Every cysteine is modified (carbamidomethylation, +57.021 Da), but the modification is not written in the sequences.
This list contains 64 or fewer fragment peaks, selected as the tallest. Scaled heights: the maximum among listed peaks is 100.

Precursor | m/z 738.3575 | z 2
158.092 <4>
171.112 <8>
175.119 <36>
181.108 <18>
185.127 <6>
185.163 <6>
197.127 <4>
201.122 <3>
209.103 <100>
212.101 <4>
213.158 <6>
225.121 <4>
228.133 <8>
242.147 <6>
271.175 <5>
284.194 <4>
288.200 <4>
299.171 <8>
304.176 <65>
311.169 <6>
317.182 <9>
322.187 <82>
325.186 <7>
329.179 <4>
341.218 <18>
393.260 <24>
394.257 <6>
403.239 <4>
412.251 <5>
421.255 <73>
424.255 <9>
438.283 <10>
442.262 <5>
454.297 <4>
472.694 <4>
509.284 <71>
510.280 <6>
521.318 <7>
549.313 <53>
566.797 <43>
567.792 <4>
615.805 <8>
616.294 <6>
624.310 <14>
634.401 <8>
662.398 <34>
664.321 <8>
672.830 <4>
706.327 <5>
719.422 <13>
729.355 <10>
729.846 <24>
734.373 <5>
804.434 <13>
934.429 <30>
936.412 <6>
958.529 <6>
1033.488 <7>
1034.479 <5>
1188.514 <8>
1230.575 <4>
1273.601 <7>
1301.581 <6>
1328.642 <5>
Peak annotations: 175.119 (y1), 288.200 (y2), 804.434 (y7), 509.284 (y9^2+), 566.797 (y10^2+), 624.310 (y11^2+), 672.830 (y12^2+), 472.694 (b9^2+), 1188.514 (b11), 1301.581 (b12), 158.092 (y1-NH3), 271.175 (y2-NH3), 1230.575 (y11-NH3), 615.805 (y11-NH3^2+), 664.321 (y12-NH3^2+), 1273.601 (a12), 729.355 (precursor-H2O^2+), 729.846 (precursor-NH3^2+)
Assignment: MPDDGRGQSMLIR
Confidence in the match: confident, 99%
PTMs: none; Elemental formula: C59H102N20O20S2; Bond coverage: 8 of 12; Protein's organism: Ruegeria pomeroyi; Observed mass: 1474.700 Da
Probable second peptide in the scan: LGATVVPMSGGQTEK [z=2] - 171.112 (b2), 242.147 (b3), 442.262 (b5), 934.429 (y9), 1033.488 (y10), 1328.642 (b14)

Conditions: Species listed for the study: Alteromonas macleodii and Ruegeria pomeroyi DSS-3. Recorded for this sample: strain: DSS-3; material: cells; medium: acetate. Enzymatic digestion was performed using trypsin. MS used: Orbitrap Fusion.